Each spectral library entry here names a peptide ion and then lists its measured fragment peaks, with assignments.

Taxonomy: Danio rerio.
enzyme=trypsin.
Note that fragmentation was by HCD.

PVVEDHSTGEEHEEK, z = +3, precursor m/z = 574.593
156.078  11
157.109  21
158.092  12
169.134  201 a2
171.150  15
175.119  52
197.129  84 b2
199.145  13
218.150  11
225.099  19
227.216  83
227.232  32
235.144  33
253.093  16
258.145  19 y2-H2O
263.140  28
276.156  29 y2
325.170  29
339.167  24 b6(2+)
359.679  13
387.190  19 y3-H2O
405.200  17 y3
481.205  20 VEDH internal
528.793  21
533.792  132
540.269  24 b5
542.260  44 y4
542.305  1000
542.750  20
561.230  15
565.299  28
565.797  49
568.248  15
581.281  40
582.213  12
591.757  17 y10(2+)
625.751  23
649.270  25 y11(2+)
671.300  15 y5
690.273  15
690.773  18
704.785  22 y12-H2O(2+)
713.787  15 y12(2+)
714.291  18 y12(2+) M+1
739.804  16
745.320  18
754.323  29 y13-H2O(2+)
755.420  12
763.325  102 y13(2+)
787.359  30
800.344  11 y6
804.353  15 y14-NH3(2+)
812.855  53 y14(2+)
826.453  12
857.368  27 y7
886.434  26
909.497  18
918.434  13
927.500  24
958.411  43 y8
992.509  14
1024.562  13
1045.445  70 y9
1182.504  11 y10
Confidence in the match: 99%